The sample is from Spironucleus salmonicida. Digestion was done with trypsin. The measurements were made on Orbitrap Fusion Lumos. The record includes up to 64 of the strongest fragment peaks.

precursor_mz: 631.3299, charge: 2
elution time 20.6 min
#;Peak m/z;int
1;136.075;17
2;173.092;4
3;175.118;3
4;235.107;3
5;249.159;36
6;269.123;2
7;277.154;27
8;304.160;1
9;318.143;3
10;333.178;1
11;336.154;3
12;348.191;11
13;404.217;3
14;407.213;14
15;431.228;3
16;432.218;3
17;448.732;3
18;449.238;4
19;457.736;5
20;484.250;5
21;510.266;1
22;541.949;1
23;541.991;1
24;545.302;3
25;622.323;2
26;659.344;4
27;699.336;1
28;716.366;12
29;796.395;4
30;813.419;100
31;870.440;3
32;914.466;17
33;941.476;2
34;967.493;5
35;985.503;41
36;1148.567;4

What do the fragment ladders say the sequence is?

The uncharged mass of the precursor at m/z 631.3299 (2+) is 1260.645 Da.

The y series is read from the C-terminus and starts from water plus a proton (19.018):
y1 175.118: +156.100 = R
y2 304.160: +129.042 = E
y3 432.218: +128.058 = Q
y4 545.302: +113.084 = L/I
y5 659.344: +114.042 = N
y6 716.366: +57.022 = G
y7 813.419: +97.053 = P
y8 914.466: +101.047 = T
y9 985.503: +71.037 = A
y10 1148.567: +163.064 = Y
The last y ion falls 113.09 short of MH+, which corresponds to L/I

Here is the b series, read from the N-terminus and starting from a proton (1.007):
b2 277.154: +276.147 = a gap that fits L/I + Y (order open)
b3 348.191: +71.037 = A
b4 449.238: +101.047 = T

LYATPGNLQER, calculated mass 1260.646 Da, is the peptide that was matched. These steps cannot tell L from I.

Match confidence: 0.99
Fragment ions:
mz,ion
136.075,imm. Y
173.092,internal AT
175.118,y1
235.107,internal YA
249.159,a2
269.123,internal PGN
277.154,b2
304.160,y2
318.143,internal YAT-H2O
336.154,internal YAT
348.191,b3
407.213,y7²⁺
431.228,b4-H2O
432.218,y3
448.732,y8-H2O²⁺
449.238,b4
457.736,y8²⁺
484.250,y9-H2O²⁺
510.266,internal PGNLQ
545.302,y4
622.323,precursor-H2O²⁺
659.344,y5
716.366,y6
796.395,y7-NH3
813.419,y7
914.466,y8
941.476,b9-NH3
967.493,y9-H2O
985.503,y9
1148.567,y10